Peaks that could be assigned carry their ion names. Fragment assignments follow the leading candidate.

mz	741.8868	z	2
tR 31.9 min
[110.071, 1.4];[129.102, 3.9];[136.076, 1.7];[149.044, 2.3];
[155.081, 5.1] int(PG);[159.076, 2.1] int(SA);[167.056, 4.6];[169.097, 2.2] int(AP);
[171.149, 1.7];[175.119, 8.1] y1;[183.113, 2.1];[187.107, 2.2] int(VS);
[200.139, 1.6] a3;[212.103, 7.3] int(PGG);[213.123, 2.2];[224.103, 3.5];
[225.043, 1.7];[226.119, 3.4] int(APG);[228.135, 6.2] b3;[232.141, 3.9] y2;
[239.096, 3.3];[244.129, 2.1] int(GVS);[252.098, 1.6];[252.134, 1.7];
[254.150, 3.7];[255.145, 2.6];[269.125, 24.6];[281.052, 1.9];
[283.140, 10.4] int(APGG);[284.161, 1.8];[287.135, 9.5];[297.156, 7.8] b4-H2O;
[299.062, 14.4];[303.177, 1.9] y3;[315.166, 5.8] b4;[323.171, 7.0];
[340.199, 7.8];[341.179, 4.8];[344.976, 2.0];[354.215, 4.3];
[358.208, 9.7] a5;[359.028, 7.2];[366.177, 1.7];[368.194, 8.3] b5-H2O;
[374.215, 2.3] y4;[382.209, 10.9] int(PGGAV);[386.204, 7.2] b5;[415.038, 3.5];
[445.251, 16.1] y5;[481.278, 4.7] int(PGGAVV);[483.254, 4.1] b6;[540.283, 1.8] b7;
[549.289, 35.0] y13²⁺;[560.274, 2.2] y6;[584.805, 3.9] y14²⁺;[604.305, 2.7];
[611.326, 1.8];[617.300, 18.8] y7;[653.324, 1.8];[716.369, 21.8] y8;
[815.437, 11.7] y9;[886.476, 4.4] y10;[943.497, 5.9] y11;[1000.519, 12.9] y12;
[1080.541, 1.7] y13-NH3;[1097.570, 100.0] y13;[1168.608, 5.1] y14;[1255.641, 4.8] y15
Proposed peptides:
- AGVSAPGGAVVGDAAAGR (0.99)
Modified residues: none
Molecular formula: C61H103N21O22
Calculated mass: 1481.7587 Da
Error: +0.3 ppm
Share of listed intensity explained: 73%
Bonds covered: 15 of 17
From protein: 5'-3' exonuclease (FRAAL3760, Q0RJA9)
Species: Frankia alni
Measured neutral mass: 1481.759 Da
Stretches of unproven order: A1-V3

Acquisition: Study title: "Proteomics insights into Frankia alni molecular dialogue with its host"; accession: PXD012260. The sample is from Frankia alni ACN14a. Sample details: strain: ACN14a. Digestion of the proteins employed trypsin. The instrument in this experiment was Q Exactive.